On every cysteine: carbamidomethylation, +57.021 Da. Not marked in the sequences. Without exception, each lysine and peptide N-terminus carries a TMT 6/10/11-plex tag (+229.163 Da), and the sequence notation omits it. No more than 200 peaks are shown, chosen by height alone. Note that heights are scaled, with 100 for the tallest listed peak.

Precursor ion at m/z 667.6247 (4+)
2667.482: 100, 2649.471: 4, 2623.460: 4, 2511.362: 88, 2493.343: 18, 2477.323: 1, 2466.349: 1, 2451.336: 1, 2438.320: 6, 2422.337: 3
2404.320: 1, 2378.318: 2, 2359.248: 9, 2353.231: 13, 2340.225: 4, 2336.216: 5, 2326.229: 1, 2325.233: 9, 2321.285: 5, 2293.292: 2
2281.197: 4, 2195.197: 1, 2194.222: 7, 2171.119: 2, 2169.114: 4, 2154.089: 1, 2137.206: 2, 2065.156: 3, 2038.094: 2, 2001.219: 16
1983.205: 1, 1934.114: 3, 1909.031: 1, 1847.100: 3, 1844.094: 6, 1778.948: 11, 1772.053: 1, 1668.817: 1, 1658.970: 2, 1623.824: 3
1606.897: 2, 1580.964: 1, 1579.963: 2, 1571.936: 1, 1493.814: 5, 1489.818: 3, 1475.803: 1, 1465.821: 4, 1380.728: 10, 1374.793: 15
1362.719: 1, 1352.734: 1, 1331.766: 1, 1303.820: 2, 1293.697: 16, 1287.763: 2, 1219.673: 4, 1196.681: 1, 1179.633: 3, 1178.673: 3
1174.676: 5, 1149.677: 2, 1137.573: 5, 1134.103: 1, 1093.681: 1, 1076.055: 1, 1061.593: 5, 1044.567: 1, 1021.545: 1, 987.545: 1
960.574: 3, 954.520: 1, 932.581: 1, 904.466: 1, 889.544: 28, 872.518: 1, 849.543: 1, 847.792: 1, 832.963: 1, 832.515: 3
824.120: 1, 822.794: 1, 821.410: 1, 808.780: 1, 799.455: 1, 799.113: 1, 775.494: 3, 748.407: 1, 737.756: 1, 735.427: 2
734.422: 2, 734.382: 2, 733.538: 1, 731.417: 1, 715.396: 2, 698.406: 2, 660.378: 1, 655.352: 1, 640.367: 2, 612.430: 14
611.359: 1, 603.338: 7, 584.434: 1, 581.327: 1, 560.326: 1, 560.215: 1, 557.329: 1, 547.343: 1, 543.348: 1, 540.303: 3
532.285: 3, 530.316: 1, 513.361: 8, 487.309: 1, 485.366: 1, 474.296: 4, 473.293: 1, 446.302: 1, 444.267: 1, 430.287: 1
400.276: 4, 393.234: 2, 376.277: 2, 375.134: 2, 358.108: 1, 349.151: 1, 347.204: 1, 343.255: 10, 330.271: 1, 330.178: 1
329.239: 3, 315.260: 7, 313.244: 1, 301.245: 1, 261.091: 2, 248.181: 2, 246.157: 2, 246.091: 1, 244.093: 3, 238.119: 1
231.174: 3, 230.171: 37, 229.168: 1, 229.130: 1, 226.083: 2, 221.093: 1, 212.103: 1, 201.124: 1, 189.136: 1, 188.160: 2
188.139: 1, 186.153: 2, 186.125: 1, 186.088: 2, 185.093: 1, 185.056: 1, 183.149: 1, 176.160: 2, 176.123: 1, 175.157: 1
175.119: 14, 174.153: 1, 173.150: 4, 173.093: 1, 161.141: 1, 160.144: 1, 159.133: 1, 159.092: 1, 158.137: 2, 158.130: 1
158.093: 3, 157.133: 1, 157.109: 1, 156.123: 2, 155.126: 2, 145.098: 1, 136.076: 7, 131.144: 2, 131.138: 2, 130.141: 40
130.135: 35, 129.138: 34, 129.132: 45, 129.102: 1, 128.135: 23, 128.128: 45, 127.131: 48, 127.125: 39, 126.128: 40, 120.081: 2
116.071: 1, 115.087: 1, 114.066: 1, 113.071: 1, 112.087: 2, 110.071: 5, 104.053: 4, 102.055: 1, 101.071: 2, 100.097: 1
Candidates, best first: {"LMEMSKDSLLGDKGQTAR": 0.99}
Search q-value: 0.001
Protein: DNA replication licensing factor MCM7 (MCM7, P33993)
Location: 636-653
Neutral mass: 2666.470 Da
Order not fixed by the main ion series: G11-D12, G14-Q15
Ion assignments:
- 175.119: y1
- 246.157: y2
- 347.204: y3
- 532.285: y5
- 889.544: y6
- 1061.593: y8
- 1174.676: y9
- 1287.763: y10
- 1374.793: y11
- 1489.818: y12
- 1934.114: y14
- 2065.156: y15
- 2325.233: y17
- 343.255: b1
- 474.296: b2
- 603.338: b3
- 734.382: b4
- 821.410: b5
- 1178.673: b6
- 1293.697: b7
- 1380.728: b8
- 1493.814: b9
- 1606.897: b10
- 1778.948: b12
- 2321.285: b15
- 2422.337: b16
- 157.109: y1-H2O
- 158.093: y1-NH3
- 229.130: y2-NH3
- 330.178: y3-NH3
- 872.518: y6-NH3
- 987.545: y7-NH3
- 1044.567: y8-NH3
- 581.327: b6-NH3++
- 1362.719: b8-H2O
- 1475.803: b9-H2O
- 2404.320: b16-H2O
- 315.260: a1
- 446.302: a2
- 1352.734: a8
- 1465.821: a9
- 2293.292: a15
- 2667.482: precursor
- 530.316: internal GDK
- 543.348: internal KGQ
- 560.326: internal SKD
- 101.071: Imm-Q
- 102.055: Imm-E
- 104.053: Imm-M
- 112.087: Imm-R-NH3
- 230.171: whole tag
- 126.128: reporter ion
- 127.125: reporter ion
- 127.131: reporter ion
- 128.128: reporter ion
- 128.135: reporter ion
- 129.132: reporter ion
- 129.138: reporter ion
- 130.135: reporter ion
- 130.141: reporter ion
- 131.138: reporter ion
- 131.144: reporter ion
- 176.123: y1 isotope
- 231.174: whole tag isotope
- 2326.229: y17 isotope

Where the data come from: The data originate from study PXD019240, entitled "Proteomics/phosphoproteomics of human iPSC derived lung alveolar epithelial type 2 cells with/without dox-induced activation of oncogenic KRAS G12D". This one is from Homo sapiens. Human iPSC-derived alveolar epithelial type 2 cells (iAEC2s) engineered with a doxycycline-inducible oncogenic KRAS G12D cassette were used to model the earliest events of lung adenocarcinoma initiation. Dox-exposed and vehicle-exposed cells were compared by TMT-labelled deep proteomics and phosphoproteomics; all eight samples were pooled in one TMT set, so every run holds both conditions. Experimental condition: strain: iPSC line with NKX2-1 GFP and SFTPC tdTomato reporters; material: iPSC-derived alveolar epithelial type 2 cells; genotype: doxycycline-inducible KRAS G12D in AAVS1; extract: whole proteome; tmt mix: doxycycline vs vehicle. The proteins had been digested by trypsin. The mass spectrometer used for acquisition was Q Exactive HF-X. Peaks come from MaxQuant's processed lists, in which most multiply charged fragments are given as 1+.